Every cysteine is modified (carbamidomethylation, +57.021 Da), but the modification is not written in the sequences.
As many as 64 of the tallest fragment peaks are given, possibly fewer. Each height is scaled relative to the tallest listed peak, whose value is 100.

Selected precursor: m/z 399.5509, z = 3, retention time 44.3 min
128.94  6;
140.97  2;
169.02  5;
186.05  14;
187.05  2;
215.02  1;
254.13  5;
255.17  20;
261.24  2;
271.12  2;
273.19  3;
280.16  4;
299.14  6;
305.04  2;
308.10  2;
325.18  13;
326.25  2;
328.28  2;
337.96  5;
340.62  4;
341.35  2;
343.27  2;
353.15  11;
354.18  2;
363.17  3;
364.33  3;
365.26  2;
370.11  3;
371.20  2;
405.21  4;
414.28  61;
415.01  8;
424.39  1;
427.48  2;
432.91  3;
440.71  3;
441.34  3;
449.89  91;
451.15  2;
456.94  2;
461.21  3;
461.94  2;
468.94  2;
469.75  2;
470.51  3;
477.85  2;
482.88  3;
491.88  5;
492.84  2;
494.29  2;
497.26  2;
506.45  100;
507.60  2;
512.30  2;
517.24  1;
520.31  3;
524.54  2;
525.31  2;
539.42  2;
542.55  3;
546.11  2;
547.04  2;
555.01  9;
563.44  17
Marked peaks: 506.45 -> y9(2+), 449.89 -> y8(2+), 414.28 -> y7(2+), 563.44 -> y10(2+), 186.05 -> b2, 353.15 -> b4-NH3, 299.14 -> b3, 354.18 -> b4-NH3 iso1, 261.24 -> y2
Ranked matches:
* ANIAATTRHLE, almost certain, 99%
Modifications: none
Calculated mass: 1195.6309 Da
Share of listed intensity explained: 63%
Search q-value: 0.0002
Source protein: Syntaxin-like protein psy1 (psy1, Q9USH7)
Location: 56-66
Taxon: Schizosaccharomyces pombe

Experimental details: Source species: Schizosaccharomyces pombe OY26. Sample details: strain: oy26; material: whole cell lysate; extract: in-gel digest with GluC. Digestion of the proteins employed Glu-C. The fragmentation method was CID, and the measurements were made on LTQ Orbitrap Elite. Fragment tolerance: 0.5 m/z.